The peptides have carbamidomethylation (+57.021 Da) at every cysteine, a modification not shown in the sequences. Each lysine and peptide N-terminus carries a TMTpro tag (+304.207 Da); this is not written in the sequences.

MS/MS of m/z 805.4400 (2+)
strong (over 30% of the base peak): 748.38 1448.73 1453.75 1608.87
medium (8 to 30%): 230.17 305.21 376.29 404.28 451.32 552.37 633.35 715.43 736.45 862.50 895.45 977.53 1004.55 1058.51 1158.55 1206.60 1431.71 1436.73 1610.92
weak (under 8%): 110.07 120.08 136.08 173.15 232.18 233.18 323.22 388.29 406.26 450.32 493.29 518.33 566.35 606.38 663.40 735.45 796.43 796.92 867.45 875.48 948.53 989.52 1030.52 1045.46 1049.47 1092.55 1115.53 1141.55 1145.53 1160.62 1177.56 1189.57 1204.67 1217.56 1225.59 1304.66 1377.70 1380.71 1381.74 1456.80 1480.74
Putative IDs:
#1 VNDDFYTK (prob. 0.99)
Formula: C61[13C]14H114N12[15N]4O22
Mass error: +0.6 ppm
Share of listed intensity explained: 40%
Bond coverage: 7 of 7
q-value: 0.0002
Stretches of unproven order: none
Annotation: [(748.38, "b4"), (451.32, "y1"), (862.50, "y4"), (895.45, "b5"), (404.28, "b1"), (1058.51, "b6"), (552.37, "y2"), (305.21, "intact tag"), (633.35, "b3"), (715.43, "y3"), (1206.60, "y7"), (977.53, "y5"), (376.29, "a1"), (1030.52, "a6"), (1092.55, "y6"), (867.45, "a5"), (518.33, "b2"), (796.43, "precursor-18^2"), (1141.55, "b7-18"), (796.92, "precursor-17^2"), (136.08, "imm Y"), (120.08, "imm F"), (1189.57, "y7-17")]

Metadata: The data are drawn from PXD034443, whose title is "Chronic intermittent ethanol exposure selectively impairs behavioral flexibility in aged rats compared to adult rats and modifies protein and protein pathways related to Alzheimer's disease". The sample was obtained from Rattus norvegicus. Recorded for this sample: material: hippocampus; time: young adult (8 weeks old at start); tmt mix: ethanol gavage and water gavage rats; fraction: 24. The peptides result from digestion with trypsin. The mass spectrometer was Q Exactive HF.